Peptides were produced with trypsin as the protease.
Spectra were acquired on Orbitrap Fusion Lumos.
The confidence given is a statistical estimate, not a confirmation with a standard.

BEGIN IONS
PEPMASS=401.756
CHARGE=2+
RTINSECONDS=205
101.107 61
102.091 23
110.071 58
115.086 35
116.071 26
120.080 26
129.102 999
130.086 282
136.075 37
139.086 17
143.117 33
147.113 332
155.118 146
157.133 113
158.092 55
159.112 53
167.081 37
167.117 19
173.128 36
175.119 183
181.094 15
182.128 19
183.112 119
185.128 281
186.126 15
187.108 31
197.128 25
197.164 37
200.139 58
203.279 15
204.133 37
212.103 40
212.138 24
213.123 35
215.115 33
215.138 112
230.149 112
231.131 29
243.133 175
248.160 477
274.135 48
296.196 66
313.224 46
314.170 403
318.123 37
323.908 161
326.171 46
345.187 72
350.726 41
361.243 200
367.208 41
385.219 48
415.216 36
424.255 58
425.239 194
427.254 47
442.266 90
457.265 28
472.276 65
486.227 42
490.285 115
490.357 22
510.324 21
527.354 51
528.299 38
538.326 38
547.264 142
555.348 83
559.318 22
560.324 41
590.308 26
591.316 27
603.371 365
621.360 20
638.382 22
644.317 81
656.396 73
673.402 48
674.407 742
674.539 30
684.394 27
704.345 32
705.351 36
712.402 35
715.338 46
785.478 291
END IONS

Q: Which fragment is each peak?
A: {"a1": 101.107, "y1-H2O": 129.102, "y1-NH3": 130.086, "y1": 147.113, "int. AL-CO": 157.133, "b2-H2O": 182.128, "b2-NH3": 183.112, "int. AL": 185.128, "int. IT-H2O": 197.128, "b2": 200.139, "b4-NH3 2+": 213.123, "int. IT": 215.138, "y2-H2O": 230.149, "y2-NH3": 231.131, "int. LE": 243.133, "y2": 248.160, "b3-NH3": 296.196, "b3": 313.224, "int. ALE": 314.170, "y3": 361.243, "b4-H2O": 424.255, "b4-NH3": 425.239, "int. ALEI": 427.254, "b4": 442.266, "int. LEIT": 457.265, "y4-H2O": 472.276, "y4": 490.285, "a5": 527.354, "b5-NH3": 538.326, "b5": 555.348, "y5": 603.371, "b6-H2O": 638.382, "b6": 656.396, "y6": 674.407}

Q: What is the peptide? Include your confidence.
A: KALEITK
Match confidence: very strong
Other possibilities: n/a

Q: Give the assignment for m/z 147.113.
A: The ion y1 accounts for m/z 147.113: the last residue (K), charge 1+.

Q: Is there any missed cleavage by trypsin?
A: Missed cleavage count: 1; located after K1.